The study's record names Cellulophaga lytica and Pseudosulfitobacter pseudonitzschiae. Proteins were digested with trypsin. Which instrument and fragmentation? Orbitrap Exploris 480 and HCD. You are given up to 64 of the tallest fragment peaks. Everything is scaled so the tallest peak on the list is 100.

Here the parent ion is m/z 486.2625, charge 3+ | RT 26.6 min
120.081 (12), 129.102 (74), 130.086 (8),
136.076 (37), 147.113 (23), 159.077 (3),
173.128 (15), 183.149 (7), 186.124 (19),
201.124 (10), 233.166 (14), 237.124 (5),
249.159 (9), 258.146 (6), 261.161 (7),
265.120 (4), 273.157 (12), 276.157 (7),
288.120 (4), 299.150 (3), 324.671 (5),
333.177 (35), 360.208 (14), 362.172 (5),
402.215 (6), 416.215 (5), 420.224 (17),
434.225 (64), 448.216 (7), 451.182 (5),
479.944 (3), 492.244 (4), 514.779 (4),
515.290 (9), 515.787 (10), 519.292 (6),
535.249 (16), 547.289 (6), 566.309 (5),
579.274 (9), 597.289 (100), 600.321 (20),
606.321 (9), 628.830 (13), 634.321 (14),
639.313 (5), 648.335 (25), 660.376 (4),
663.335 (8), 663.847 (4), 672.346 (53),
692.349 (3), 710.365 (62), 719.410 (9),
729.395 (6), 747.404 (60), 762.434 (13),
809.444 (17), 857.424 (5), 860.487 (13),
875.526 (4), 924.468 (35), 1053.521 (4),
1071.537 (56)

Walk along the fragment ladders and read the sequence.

The precursor at m/z 486.2625 with charge 3+ has a neutral mass of 1455.766 Da.

The y series goes from the C-terminus, and its starting value is water plus a proton (19.018):
y1 147.113: +128.095 = K
y2 276.157: +129.044 = E
y3 333.177: +57.020 = G
y4 434.225: +101.048 = T
y5 597.289: +163.064 = Y
y6 710.365: +113.076 = L/I
y7 809.444: +99.079 = V
y8 924.468: +115.024 = D
y9 1071.537: +147.069 = F
MH+ minus the last y ion: 385.24 = unidentified residues

Start at 1.007 (a proton) and follow the b series from the N-terminus:
b2 201.124: +200.117 = possibly L/I + S, or T + V (order not shown)
b3 258.146: +57.022 = G
b ion 648.335: +390.189 = unidentified residues
b ion 747.404: +99.069 = V
b ion 860.487: +113.083 = L/I

Given the precursor mass, the b ion at 258.146 and the y ion at 1071.537 break bonds that are 128.10 apart: K

The steps fix [gap 200.117]GKFDVLYTGEK, where a mass stands for residues that they leave open. Any L could be I.

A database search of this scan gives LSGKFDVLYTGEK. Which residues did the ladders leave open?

200.117 = LS (calculated 200.116)
Total: 1455.761 Da calculated, 1455.766 Da from the precursor.

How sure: 0.99
Peak labels:
120.081,Imm-F
129.102,y1-18
130.086,y1-17
136.076,Imm-Y
147.113,y1
159.077,int(TG)
173.128,a2
186.124,int(GK)
201.124,b2
237.124,int(YT-28)
258.146,b3
265.120,int(YT)
273.157,int(SGK)
276.157,y2
288.120,int(TGE)
299.150,y5(2+)
324.671,b6(2+)
333.177,y3
362.172,int(FDV)
416.215,y4-18
420.224,int(SGKF)
434.225,y4
448.216,int(GKFD)
451.182,int(YTGE)
579.274,y5-18
597.289,y5
600.321,y10(2+)
628.830,y11(2+)
648.335,b6
663.335,y12-18(2+)
672.346,y12(2+)
710.365,y6
719.410,a7
729.395,b7-18
747.404,b7
809.444,y7
860.487,b8
924.468,y8
1053.521,y9-18
1071.537,y9